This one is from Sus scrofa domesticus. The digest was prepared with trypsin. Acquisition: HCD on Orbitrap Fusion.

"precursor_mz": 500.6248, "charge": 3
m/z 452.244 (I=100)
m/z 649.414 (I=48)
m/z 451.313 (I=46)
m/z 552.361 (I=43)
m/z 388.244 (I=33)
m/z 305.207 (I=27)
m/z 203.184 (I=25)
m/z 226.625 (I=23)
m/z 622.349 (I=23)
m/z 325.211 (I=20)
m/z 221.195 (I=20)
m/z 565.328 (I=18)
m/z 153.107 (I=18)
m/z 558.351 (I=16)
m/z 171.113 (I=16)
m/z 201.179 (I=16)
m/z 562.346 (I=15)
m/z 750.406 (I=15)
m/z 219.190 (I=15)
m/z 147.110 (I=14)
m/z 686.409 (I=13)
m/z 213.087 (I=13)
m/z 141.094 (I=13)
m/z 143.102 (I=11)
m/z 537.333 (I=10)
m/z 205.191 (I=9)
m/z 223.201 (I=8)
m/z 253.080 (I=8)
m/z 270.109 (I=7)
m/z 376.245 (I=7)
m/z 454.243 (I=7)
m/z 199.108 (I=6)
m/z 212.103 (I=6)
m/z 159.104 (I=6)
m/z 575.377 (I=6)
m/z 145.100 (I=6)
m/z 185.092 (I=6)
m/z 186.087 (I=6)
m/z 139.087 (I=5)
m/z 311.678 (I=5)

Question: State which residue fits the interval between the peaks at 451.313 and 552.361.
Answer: It works out to 101.048, which fits threonine (T) (residue mass 101.048).

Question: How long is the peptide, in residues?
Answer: Number of residues: 8.

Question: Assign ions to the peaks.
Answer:
451.31  y1 +K[+304.2054]
552.36  y2 +T
649.41  y3 +P
325.21  y3++
452.24  b1 +[+304.2054]-M[+15.9949]
565.33  b2 +L
622.35  b3 +G
750.41  b4 +Q
558.35  b3-CH4SO
686.41  b4-CH4SO
537.33  a2
171.11  internal LG
186.09  internal GQ

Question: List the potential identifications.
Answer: [+304.2054]-M[+15.9949]LGQTPTK[+304.2054] - 0.99

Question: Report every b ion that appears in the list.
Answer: b1, b2, b3 and b4.